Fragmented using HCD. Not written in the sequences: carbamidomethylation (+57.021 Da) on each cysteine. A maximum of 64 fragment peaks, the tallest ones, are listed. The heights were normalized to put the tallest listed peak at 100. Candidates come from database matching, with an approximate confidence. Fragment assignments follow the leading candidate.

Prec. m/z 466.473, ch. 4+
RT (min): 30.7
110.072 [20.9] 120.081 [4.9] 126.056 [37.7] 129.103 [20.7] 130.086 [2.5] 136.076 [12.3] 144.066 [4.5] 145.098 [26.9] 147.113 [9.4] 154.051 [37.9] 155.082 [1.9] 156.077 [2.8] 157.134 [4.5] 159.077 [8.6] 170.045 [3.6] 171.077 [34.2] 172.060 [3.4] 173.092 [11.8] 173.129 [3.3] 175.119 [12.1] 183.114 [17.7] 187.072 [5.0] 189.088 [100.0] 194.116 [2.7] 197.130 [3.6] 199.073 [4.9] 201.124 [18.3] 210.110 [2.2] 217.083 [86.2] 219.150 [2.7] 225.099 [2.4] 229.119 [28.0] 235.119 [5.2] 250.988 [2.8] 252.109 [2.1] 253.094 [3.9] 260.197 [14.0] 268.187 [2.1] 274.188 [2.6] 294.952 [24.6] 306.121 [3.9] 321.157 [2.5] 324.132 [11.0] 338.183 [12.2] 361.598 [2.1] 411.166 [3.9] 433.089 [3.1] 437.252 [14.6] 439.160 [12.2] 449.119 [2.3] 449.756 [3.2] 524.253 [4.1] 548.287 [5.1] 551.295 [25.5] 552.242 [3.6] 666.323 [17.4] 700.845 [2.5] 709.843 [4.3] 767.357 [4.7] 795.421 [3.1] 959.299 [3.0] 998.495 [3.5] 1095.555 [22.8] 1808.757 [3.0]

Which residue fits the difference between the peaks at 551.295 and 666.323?
A difference of 115.028 is observed; it matches aspartate (D), residue mass 115.027.

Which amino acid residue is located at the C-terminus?
Arginine, written R.

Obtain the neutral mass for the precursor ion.
1861.863 Da, where the mass equals 4 times (m/z − 1.00728).

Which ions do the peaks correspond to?
110.072,imm H
120.081,imm F
136.076,imm Y
155.082,internal PG
159.077,internal DA-CO
175.119,y1
187.072,internal DA
189.088,a2
199.073,b2-H2O
201.124,internal LD-CO
217.083,b2
225.099,internal DH-CO
229.119,internal LD
235.119,internal HP
253.094,internal DH
321.157,y2-NH3
324.132,internal ADH
338.183,y2
437.252,y3
439.160,internal DADH
548.287,y9(2+)
551.295,y4
666.323,y5
700.845,y12-H2O(2+)
709.843,y12(2+)
767.357,y13(2+)
998.495,y8
1095.555,y9

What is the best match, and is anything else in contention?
{"SELDADHPGFKDNVYR": 0.99}

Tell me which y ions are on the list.
y1, y2, y3, y4, y5, y8, y9, y12 and y13.